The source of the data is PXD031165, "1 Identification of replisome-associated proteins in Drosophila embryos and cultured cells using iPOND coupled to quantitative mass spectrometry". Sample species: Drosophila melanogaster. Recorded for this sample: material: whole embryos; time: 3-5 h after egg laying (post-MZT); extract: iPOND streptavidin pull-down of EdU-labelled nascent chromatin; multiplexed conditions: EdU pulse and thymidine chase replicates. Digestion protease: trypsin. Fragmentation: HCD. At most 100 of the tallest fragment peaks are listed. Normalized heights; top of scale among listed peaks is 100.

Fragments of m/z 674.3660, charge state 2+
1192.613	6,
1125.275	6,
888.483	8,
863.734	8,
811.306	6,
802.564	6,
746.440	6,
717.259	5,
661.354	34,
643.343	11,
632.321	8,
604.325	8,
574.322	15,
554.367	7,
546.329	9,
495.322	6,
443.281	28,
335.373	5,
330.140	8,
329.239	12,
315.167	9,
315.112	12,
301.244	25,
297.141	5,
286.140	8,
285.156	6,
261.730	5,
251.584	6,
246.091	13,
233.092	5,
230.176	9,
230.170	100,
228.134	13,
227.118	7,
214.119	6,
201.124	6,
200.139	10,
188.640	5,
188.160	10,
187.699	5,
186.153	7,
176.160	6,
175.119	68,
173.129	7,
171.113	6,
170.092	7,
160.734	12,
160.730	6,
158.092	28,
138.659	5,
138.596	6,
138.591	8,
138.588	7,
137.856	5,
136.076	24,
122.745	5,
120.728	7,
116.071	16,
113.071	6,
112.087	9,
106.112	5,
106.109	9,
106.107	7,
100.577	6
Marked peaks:
y1: 175.119
b1: 329.239
b2: 443.281
b3: 574.322
b4: 661.354
b6: 888.483
y1-NH3: 158.092
y3-NH3: 330.140
b4-H2O: 643.343
a1: 301.244
a3: 546.329
internal NLG: 285.156
internal LGD: 286.140
internal SLN: 315.167
imm(R-NH3): 112.087
tag ion: 230.170
Proposed peptide: [+229.1629]-VNMSLNLGDR
Posterior probability: 0.99
PTMs: a TMT 6/10/11-plex tag on the N-terminus; Molecular formula: C53[13C]4H99N16[15N]O18S; Calculated monoisotopic mass: 1346.7179 Da; Intensity explained: 51%; Bonds covered: 6 of 9; Observed mass: 1346.717 Da